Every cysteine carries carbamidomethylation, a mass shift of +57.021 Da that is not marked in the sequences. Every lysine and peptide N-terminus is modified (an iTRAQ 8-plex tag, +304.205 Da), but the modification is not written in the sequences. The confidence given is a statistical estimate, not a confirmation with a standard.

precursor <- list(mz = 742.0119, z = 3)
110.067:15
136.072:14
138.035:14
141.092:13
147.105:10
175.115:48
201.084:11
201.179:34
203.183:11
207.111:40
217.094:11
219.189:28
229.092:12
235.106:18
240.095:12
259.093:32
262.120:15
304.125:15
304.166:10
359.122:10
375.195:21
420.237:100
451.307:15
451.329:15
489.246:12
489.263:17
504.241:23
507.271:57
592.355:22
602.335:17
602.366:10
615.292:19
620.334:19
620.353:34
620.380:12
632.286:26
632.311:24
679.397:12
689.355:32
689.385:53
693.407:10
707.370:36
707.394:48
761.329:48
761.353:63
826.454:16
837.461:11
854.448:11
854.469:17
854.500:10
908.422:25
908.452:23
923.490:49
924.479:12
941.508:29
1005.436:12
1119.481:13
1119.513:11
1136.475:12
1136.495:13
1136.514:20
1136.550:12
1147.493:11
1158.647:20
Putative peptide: DSLSFSFNNFEQEAER (confidence 0.99)
Molecular formula: C90[13C]7H142N25[15N]O34 | Calculated mass: 2223.0387 Da | Error: -11.2 ppm | Backbone bonds with an ion: 12 of 15 | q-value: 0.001 | Protein match: Lectin (Ahy_B09g098987, A0A444XSL0) | Order not shown by the fragments: S6-F7, E15-R16
Annotated peaks: 420.237 [b1]; 761.353 [y6]; 507.271 [b2]; 689.385 [b4-H2O]; 923.490 [b6-H2O]; 707.394 [b4]; 207.111 [int. SF-CO]; 620.353 [b3]; 908.422 [y7]; 632.311 [y5]; 504.241 [y4]; 592.355 [a3]; 375.195 [y3]; 235.106 [int. SF]; 489.263 [b2-H2O]; 602.335 [b3-H2O]; 262.120 [int. FN]; 1119.481 [y9-NH3]; 1136.495 [y9]; 229.092 [int. NN]; 679.397 [a4]; 1005.436 [y8-NH3]; 854.448 [b5]; 304.166 [y2]

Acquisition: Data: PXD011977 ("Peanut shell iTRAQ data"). The biological material was derived from Arachis hypogaea. Experimental condition: run type: fraction series; material: shell; extract: high-pH reversed-phase peptide fraction; itraq channels: mixed treatment conditions. Peptides were produced with trypsin as the protease. Run on TripleTOF 5600.